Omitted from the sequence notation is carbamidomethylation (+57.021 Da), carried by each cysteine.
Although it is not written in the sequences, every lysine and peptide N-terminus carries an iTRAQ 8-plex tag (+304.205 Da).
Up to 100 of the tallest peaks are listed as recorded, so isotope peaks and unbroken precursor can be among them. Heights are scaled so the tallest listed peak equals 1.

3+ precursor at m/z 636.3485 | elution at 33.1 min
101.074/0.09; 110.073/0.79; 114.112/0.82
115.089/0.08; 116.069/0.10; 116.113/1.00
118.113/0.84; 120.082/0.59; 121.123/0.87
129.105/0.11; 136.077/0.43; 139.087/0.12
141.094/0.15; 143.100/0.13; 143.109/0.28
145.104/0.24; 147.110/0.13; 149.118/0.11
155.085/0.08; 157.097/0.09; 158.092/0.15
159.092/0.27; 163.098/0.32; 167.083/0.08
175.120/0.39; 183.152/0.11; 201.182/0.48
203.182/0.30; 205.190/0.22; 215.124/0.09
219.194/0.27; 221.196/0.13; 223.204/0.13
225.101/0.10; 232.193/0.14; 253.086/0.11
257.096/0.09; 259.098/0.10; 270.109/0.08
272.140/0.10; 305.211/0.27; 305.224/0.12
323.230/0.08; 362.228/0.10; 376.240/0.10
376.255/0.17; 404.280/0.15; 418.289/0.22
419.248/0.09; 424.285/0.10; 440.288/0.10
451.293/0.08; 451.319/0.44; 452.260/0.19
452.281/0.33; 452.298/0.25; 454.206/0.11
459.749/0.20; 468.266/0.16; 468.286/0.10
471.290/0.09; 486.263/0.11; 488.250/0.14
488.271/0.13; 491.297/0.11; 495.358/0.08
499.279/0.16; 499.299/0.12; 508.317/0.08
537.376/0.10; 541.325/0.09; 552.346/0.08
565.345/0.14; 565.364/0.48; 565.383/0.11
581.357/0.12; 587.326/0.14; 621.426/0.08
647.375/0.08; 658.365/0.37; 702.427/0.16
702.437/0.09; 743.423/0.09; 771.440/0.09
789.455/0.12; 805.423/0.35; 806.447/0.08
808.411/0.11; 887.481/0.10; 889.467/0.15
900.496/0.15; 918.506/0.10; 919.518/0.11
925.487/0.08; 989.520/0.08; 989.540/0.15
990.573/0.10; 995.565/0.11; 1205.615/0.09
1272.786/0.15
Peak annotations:
- H immonium, 110.07
- reporter, 114.11
- reporter, 116.11
- reporter, 118.11
- reporter, 121.12
- y1-NH3, 158.09
- y1, 175.12
- y2-NH3, 272.14
- cleaved tag, 305.21
- a1, 424.29
- b1, 452.28
- b5++, 459.75
- b6-H2O++, 486.26
- y4, 488.25
- a2, 537.38
- b2, 565.36
- y5, 587.33
- y6, 658.37
- b3, 702.43
- b4-H2O, 771.44
- b4, 789.46
- y7, 805.42
- b5-H2O, 900.50
- b5, 918.51
- b5 iso1, 919.52
- b6, 989.54
- y11, 1205.62
Peptide: FLHSEALFAVAQNR
Confidence: high
Alternative assignments: -
PTMs: only the fixed ones | Calculated mass: 1906.0368 Da | Mass error: -6.9 ppm | Share of listed intensity explained: 44% | Backbone bonds with an ion: 11 of 13 | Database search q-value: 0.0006 | Source protein: BING4 C-terminal domain-containing protein (WDR46, A0ABI8AC21) | Location: 245-258 | Order taken from the database: A11-N13

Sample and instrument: Source organism: Felis catus. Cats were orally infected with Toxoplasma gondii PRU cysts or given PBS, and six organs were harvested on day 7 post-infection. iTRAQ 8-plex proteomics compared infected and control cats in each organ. Sample details: time: 7 days post-infection. Peptides were generated by digestion with trypsin. These spectra were measured on TripleTOF 5600.